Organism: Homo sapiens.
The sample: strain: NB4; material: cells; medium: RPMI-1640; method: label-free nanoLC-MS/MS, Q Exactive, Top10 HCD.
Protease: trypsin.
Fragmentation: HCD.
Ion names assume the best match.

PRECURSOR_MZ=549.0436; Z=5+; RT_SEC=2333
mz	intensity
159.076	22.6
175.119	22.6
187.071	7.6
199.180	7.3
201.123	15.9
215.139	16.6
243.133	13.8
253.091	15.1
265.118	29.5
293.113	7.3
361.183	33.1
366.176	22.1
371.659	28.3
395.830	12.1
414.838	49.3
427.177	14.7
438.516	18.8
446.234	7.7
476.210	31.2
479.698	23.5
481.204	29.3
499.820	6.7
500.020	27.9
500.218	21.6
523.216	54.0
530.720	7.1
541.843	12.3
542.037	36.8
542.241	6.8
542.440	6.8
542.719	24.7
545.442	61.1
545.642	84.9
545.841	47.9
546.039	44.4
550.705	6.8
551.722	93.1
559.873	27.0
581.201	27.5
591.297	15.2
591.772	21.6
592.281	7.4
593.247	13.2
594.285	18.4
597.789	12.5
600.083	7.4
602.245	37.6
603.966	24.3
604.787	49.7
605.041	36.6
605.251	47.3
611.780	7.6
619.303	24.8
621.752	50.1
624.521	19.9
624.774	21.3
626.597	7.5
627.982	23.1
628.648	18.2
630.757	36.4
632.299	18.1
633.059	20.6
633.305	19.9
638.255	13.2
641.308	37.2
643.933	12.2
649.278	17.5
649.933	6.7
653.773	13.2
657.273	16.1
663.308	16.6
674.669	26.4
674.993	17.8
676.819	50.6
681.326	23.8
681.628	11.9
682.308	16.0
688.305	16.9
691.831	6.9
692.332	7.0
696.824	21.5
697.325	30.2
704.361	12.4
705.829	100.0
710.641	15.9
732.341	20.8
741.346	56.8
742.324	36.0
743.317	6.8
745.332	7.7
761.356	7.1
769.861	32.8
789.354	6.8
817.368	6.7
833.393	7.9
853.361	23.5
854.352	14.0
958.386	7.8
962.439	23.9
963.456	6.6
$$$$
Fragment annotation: 175.119 is y1 +R | 361.183 is y3 +GE | 476.210 is y4 +D | 605.251 is y5 +E | 371.659 is y6++ +H | 958.386 is y8 +SE | 479.698 is y8++ | 523.216 is y9++ +S | 551.722 is y10++ +G | 602.245 is y11++ +T | 630.757 is y12++ +G | 649.933 is y18+++ | 366.176 is b3 +LDH | 481.204 is b4 +D | 594.285 is b5 +L | 681.326 is b6 +S | 597.789 is b10++ | 641.308 is b11++ +S | 705.829 is b12++ +E | 741.346 is b13++ +A | 769.861 is b14++ +G | 427.177 is y7-H2O++ | 542.719 is y10-H2O++ | 593.247 is y11-H2O++ | 621.752 is y12-H2O++ | 657.273 is y13-H2O++ | 663.308 is b6-H2O | 632.299 is b11-H2O++ | 696.824 is b12-H2O++ | 697.325 is b12-NH3++ | 732.341 is b13-H2O++ | 761.356 is b14-NH3++ | 201.123 is a2 | 545.442 is p-H2O^5 | 545.642 is p-NH3^5 | 159.076 is internal-GT | 187.071 is internal-GE | 253.091 is internal-DH | 545.841 is p-NH3^5 M+1 | 546.039 is p-NH3^5 M+2
Assignment: LDHDLSLDRESEAGTGSSEHEDGER
Conf.: confident
Other contenders: none in contention
Mods: none | Molecular formula: C108H169N35O49 | Share of listed intensity explained: 55% | Bonds covered: 18 of 24 | Source protein: DmX-like protein 2 (DMXL2, Q8TDJ6) | Measured neutral mass: 2740.182 Da | Order not shown by the fragments: L1-H3, D8-E10, S18-E19, G23-E24